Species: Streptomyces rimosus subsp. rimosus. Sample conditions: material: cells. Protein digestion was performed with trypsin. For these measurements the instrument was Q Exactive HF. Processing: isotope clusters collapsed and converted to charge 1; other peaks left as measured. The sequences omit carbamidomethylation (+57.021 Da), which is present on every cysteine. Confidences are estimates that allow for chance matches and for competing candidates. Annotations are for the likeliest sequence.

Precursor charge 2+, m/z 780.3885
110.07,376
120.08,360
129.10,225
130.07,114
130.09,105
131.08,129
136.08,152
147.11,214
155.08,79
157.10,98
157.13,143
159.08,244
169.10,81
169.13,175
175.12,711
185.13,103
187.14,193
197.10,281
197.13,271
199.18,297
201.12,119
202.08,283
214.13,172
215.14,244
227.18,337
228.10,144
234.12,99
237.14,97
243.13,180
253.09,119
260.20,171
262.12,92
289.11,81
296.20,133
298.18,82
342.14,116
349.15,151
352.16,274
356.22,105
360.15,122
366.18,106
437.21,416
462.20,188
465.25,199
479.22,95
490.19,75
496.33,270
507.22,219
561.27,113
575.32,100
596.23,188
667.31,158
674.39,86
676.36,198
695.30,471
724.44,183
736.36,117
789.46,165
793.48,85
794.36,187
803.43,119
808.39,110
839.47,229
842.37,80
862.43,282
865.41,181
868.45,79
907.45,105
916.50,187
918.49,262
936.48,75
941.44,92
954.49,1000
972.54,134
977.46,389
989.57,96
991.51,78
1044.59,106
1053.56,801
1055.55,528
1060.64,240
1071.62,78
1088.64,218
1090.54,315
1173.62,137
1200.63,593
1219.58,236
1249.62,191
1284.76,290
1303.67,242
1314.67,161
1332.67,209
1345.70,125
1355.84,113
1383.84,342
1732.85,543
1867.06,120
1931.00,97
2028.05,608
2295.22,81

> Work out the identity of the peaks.
147.11 y1 +K; 260.20 y2 +L; 496.33 y4 +HV; 724.44 y6 +VE; 839.47 y7 +D; 954.49 y8 +D; 1053.56 y9 +V; 1200.63 y10 +F; 1314.67 y11 +N; 159.08 b2 +AS; 360.15 b4 +SN; 507.22 b5 +F; 129.10 y1-H2O; 130.09 y1-NH3; 936.48 y8-H2O; 736.36 y13-NH3(2+); 228.10 b3-H2O; 342.14 b4-H2O; 490.19 b5-NH3; 131.08 a2; 479.22 a5; 289.11 internal SSN; 349.15 internal SNF; 366.18 internal VEH; 465.25 internal VEHV; 110.07 imm. H; 120.08 imm. F

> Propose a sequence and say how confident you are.
ASSNFVDDVEHVLK (confidence 99%)

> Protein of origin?
Alanine dehydrogenase (SRIMR7_20510, A0ABY3Z3Y4), residues 252 to 265.

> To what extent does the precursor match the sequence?
Calculated m/z: 780.3886; error: -0.2 ppm.

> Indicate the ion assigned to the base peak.
Assignment for m/z 954.49: y8, i.e. the last 8 residues (DDVEHVLK), charge 1+.